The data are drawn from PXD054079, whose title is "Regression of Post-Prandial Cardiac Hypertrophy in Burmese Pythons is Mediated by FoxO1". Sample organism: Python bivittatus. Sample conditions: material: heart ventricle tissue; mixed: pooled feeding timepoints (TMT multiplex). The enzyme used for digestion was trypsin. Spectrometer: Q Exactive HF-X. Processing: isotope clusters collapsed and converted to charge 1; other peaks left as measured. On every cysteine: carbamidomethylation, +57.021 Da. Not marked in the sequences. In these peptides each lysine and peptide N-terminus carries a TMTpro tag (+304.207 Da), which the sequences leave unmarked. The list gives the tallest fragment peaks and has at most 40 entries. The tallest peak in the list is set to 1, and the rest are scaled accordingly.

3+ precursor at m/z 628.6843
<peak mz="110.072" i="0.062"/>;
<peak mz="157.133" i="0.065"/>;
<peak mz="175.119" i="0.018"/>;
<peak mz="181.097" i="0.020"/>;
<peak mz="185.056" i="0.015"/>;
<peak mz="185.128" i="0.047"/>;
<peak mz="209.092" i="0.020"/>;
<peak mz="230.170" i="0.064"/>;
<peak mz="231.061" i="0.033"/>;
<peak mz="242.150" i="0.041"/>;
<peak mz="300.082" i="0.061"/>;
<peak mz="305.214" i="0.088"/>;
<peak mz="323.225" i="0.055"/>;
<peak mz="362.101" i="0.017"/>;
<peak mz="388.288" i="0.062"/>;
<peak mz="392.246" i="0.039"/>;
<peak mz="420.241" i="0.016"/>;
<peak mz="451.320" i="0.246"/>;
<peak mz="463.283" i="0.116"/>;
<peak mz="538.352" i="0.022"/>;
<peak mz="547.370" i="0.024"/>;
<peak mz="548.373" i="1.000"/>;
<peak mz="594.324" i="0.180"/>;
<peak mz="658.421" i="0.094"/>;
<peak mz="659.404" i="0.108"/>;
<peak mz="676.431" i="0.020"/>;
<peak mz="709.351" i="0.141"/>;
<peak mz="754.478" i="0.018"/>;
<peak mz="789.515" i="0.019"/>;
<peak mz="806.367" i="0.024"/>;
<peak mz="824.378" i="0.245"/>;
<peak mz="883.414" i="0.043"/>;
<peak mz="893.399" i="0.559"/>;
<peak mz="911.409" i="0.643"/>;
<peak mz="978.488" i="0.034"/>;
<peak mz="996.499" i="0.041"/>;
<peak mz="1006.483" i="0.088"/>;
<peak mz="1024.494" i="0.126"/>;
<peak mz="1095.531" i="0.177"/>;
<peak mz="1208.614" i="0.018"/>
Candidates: {"SAMDDSLALQPK": "firm"}
Calculated monoisotopic mass: 1883.0319 Da; Bond coverage: 11 of 11; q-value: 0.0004; Protein's organism: Python bivittatus; Observed mass: 1883.031 Da; Order not fixed by the main ion series: none
Peak identities: {"internal LA-CO": 157.133, "internal LA": 185.128, "internal DD": 231.061, "internal LQ": 242.150, "whole tag": 305.214, "internal MDD": 362.101, "b1": 392.246, "y1": 451.320, "b2": 463.283, "y2": 548.373, "b3": 594.324, "y3-H2O": 658.421, "y3-NH3": 659.404, "y3": 676.431, "b4": 709.351, "y4": 789.515, "b5-H2O": 806.367, "b5": 824.378, "a6": 883.414, "b6-H2O": 893.399, "b6": 911.409, "a7": 996.499, "b7-H2O": 1006.483, "b7": 1024.494, "b8": 1095.531, "b9": 1208.614}